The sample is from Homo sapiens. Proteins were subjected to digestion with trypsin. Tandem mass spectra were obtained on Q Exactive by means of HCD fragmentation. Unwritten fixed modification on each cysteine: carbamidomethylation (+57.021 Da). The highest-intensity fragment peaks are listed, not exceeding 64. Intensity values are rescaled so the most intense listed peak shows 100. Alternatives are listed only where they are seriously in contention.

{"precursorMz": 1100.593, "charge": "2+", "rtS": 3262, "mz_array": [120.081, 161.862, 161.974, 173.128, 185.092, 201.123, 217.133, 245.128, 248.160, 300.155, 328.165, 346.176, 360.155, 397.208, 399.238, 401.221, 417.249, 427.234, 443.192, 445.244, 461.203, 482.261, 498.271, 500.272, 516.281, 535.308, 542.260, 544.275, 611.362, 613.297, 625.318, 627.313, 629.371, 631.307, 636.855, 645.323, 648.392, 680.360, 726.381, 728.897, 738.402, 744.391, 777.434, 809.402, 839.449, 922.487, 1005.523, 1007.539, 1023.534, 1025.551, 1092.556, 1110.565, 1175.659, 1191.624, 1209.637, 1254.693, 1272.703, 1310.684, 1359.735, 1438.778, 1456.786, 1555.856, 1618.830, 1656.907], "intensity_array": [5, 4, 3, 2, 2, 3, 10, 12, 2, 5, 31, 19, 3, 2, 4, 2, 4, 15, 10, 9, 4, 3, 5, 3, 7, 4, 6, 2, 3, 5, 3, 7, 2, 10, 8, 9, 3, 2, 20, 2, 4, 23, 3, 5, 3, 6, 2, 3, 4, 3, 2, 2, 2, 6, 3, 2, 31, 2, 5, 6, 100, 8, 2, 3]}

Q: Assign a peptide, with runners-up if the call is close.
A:
1) ALDPFTVPSPPTSLEITSVTK (0.99)

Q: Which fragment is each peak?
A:
y2+	248.16
y5+	535.31
y6+	648.39
y7+	777.43
y11+	1175.66
y12+	1272.70
y12++	636.86
y13+	1359.74
y14+	1456.79
y14++	728.90
y15+	1555.86
y16+	1656.91
b3+	300.16
b4+	397.21
b5+	544.28
b6+	645.32
b7+	744.39
y12-H2O+	1254.69
y14-H2O+	1438.78
b6-H2O+	627.31
b7-H2O+	726.38
a5+	516.28
int TV-CO	173.13
int PS	185.09
int TV	201.12
int PF-CO	217.13
int PF	245.13
int PFT-H2O	328.17
int PFT	346.18
int DPF	360.16
int PFTV	445.24
int DPFT	461.20
int PPTSLE	625.32
Imm-F	120.08